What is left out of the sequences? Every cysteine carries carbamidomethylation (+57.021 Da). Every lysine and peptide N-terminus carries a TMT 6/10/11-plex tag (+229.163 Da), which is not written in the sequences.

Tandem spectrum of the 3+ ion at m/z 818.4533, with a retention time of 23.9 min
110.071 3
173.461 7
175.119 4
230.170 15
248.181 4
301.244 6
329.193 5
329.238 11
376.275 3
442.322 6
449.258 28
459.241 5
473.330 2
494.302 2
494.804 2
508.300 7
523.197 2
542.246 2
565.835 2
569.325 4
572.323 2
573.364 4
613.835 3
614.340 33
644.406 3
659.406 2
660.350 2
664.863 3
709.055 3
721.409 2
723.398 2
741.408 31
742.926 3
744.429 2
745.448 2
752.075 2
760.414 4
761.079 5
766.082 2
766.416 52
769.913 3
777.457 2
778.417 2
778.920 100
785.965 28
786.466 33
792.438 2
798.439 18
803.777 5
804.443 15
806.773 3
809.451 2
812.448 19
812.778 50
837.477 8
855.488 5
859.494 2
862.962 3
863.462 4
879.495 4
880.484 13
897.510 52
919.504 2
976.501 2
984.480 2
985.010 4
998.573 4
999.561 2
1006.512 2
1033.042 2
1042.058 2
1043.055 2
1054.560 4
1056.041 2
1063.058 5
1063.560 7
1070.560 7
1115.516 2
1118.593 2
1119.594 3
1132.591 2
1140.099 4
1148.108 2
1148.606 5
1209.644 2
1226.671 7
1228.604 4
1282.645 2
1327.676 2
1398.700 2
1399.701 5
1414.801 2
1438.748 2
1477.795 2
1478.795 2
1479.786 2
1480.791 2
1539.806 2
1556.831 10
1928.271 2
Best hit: VLMATNRPDTLDPALMRPGR (prob. 0.99)
Modifications: only the fixed ones; Elemental formula: C102[13C]4H182N31[15N]O30S2; Calculated monoisotopic mass: 2452.3246 Da; Mass error: +5.5 ppm; Explained intensity: 54%; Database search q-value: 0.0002; Protein match: 26S proteasome regulatory subunit 7 (PSMC2, P35998); Residues: 317-336
Annotation: 175.12 [y1]; 230.17 [tag ion]; 301.24 [a1]; 329.19 [y3]; 329.24 [b1]; 442.32 [b2]; 449.26 [y8^2]; 508.30 [b7^2]; 542.25 [int PDTLD]; 569.33 [int PALMR]; 573.36 [b3]; 613.84 [y11^2]; 614.34 [b9^2]; 644.41 [b4]; 664.86 [b10^2]; 721.41 [b11^2]; 745.45 [b5]; 769.91 [b12-H2O^2]; 778.92 [b12^2]; 812.45 [prec-H2O^3]; 812.78 [prec-NH3^3]; 859.49 [b6]; 862.96 [b14^2]; 863.46 [b14^2 M+1]; 880.48 [y8-NH3]; 897.51 [y8]; 919.50 [b15^2]; 998.57 [b7-NH3]; 1006.51 [y18^2]; 1054.56 [b17-NH3^2]; 1226.67 [y11]; 1438.75 [y13]; 1539.81 [b12-NH3]; 1556.83 [b12]

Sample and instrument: Derived from Homo sapiens. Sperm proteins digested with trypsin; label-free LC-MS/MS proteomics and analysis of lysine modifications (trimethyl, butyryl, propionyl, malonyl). Experimental condition: material: sperm from semen; clinical group: normal. Proteolysis was carried out with trypsin. Fragmentation by HCD; spectra measured on Orbitrap Fusion.